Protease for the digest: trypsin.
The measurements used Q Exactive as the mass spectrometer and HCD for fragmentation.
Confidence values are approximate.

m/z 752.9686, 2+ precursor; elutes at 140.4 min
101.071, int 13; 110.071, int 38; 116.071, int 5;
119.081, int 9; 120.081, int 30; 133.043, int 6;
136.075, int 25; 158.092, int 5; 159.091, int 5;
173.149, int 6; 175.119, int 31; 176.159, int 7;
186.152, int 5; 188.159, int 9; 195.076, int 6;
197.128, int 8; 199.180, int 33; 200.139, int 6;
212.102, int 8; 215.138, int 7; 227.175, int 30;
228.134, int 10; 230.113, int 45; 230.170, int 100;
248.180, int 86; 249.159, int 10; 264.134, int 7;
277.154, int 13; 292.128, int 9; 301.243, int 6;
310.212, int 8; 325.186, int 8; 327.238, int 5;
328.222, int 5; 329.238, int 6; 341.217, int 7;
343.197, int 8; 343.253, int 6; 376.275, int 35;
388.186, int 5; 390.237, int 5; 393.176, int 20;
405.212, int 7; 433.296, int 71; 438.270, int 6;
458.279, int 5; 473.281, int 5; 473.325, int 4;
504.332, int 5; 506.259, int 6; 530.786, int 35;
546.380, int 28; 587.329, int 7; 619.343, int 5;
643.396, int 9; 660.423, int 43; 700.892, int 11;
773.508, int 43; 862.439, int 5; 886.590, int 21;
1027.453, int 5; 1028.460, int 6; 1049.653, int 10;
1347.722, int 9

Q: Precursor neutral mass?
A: Subtract 1.00728 from the m/z and multiply the result by 2: 1503.923 Da.

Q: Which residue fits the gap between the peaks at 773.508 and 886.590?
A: That is a gap of 113.082, so it matches leucine or isoleucine (L/I) (residue mass 113.084).

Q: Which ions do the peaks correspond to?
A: 376.275 -> y1+, 433.296 -> y2+, 546.380 -> y3+, 660.423 -> y4+, 773.508 -> y5+, 886.590 -> y6+, 1049.653 -> y7+, 227.175 -> b2+, 328.222 -> b3+, 619.343 -> b5+, 643.396 -> y4-NH3+, 310.212 -> b3-H2O+, 438.270 -> b4-H2O+, 199.180 -> a2+, 325.186 -> int LTQ-H2O, 341.217 -> int ILN, 343.197 -> int LTQ, 390.237 -> int YIL, 393.176 -> int TQY, 405.212 -> int QYI, 506.259 -> int LTQY, 101.071 -> imm. Q, 136.075 -> imm. Y, 230.170 -> intact tag

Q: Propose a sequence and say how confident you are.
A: LLTQYILNLGK(+229.16)
Match probability: 99%

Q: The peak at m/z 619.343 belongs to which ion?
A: Peak m/z 619.343 -> b5+: the first 5 residues (LLTQY), charge 1+.

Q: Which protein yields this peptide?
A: AP-3 complex subunit beta-1 (Ap3b1, Q9Z1T1), residues 554 to 564.

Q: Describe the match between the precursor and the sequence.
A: Computed m/z 752.9687, giving -0.1 ppm error.